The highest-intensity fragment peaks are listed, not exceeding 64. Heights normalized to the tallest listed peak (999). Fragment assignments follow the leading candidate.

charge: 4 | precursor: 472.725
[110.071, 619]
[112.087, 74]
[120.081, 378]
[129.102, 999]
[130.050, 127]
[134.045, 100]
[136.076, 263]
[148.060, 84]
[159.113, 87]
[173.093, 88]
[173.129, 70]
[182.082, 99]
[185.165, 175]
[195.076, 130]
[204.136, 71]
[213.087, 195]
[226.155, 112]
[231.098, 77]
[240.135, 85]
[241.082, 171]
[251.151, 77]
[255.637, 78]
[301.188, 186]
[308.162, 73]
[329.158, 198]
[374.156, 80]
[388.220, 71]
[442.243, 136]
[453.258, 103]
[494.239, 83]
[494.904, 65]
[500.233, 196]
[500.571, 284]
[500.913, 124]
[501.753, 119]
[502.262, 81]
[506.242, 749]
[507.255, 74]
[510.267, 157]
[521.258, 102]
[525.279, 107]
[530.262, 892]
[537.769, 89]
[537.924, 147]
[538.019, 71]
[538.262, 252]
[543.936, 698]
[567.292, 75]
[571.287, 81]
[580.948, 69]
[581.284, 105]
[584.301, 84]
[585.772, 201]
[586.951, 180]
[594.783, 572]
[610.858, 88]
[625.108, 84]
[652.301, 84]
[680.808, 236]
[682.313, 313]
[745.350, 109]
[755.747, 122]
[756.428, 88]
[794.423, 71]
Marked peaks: 148.060 y1; 374.156 y3; 530.262 y4; 745.350 y6; 501.753 y8++; 594.783 y10++; 652.301 y11++; 680.808 y12++; 506.242 y13+++; 543.936 y14+++; 586.951 y15+++; 580.948 b15+++; 130.050 y1-H2O; 521.258 y9-H2O++; 241.082 b2-H2O; 510.267 b4-H2O; 255.637 b4-H2O++; 567.292 b5-H2O; 682.313 b6-H2O; 231.098 a2; 329.158 int. RGD; 442.243 int. LRGD; 112.087 Imm-R-NH3; 581.284 b15+++ M+1
Peptide call: EELRGDEGTRSQRPEE [99%]
Modifications: none
Theoretical neutral mass: 1886.8718 Da
Matched intensity: 46%
Source protein: 5'-nucleotidase domain-containing protein 1 (NT5DC1, Q5TFE4)
Location: 335-350
Species: Homo sapiens
Observed mass: 1886.871 Da
Order taken from the database: E7-G8, T9-R10, S11-Q12, P14-E15

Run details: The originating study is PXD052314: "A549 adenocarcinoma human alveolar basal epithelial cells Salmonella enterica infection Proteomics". Species in the dataset: Escherichia coli and Homo sapiens. Sample details: strain: A549; material: cells. Data were acquired on peptides that had not been treated with a protease. Mass spectrometer Orbitrap Exploris 480, fragmentation HCD.